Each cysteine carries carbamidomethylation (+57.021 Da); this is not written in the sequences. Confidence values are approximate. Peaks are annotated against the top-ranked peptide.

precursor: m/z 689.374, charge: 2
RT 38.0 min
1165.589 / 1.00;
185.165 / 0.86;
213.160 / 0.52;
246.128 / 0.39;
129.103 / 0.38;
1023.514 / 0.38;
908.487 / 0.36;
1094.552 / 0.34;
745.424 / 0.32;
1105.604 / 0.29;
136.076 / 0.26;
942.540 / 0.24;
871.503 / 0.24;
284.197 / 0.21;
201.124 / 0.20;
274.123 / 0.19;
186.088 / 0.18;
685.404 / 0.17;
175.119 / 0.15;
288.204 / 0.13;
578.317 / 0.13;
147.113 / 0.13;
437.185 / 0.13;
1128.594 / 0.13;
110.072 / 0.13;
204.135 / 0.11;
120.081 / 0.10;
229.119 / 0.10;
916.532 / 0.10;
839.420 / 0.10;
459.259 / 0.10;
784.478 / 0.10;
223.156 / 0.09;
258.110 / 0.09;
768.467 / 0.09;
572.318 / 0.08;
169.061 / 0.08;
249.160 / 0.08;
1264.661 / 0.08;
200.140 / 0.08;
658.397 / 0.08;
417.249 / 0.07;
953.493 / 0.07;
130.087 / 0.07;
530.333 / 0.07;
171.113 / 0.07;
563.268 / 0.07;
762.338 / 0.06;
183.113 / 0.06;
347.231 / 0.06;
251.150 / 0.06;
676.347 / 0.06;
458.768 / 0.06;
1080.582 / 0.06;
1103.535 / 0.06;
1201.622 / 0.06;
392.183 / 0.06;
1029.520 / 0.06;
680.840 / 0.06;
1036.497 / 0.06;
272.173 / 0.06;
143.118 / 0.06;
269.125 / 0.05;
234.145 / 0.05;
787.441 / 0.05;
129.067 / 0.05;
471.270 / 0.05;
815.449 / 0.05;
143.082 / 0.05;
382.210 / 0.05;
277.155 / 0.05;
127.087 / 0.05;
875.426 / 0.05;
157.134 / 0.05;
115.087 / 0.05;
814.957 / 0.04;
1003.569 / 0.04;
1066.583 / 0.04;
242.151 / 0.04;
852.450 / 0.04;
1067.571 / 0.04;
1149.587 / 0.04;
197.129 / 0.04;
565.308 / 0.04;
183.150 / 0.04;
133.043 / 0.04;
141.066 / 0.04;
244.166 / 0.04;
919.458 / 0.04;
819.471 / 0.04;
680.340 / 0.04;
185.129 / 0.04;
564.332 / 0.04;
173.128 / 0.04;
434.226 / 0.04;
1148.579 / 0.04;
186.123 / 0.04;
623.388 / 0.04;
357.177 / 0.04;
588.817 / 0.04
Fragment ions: 175.119 is y1 +R, 288.204 is y2 +L, 417.249 is y3 +E, 530.333 is y4 +I, 658.397 is y5 +Q, 745.424 is y6 +S, 908.487 is y7 +Y, 1023.514 is y8 +D, 1094.552 is y9 +A, 1165.589 is y10 +A, 1264.661 is y11 +V, 213.160 is b2 +IV, 284.197 is b3 +A, 185.165 is a2, 115.087 is internal AA-CO, 143.082 is internal AA, 143.118 is internal VA-CO, 171.113 is internal VA, 242.151 is internal QI, 258.110 is internal AAD, 357.177 is internal VAAD, 136.076 is imm. Y
Candidates, best first:
- IVAADYSQIELR - 0.99
Mods: none | Share of listed intensity explained: 44% | Observed mass: 1376.733 Da

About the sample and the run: Enzyme used for proteolysis: trypsin. Fragmentation was carried out by HCD, with Orbitrap Fusion Lumos as the instrument.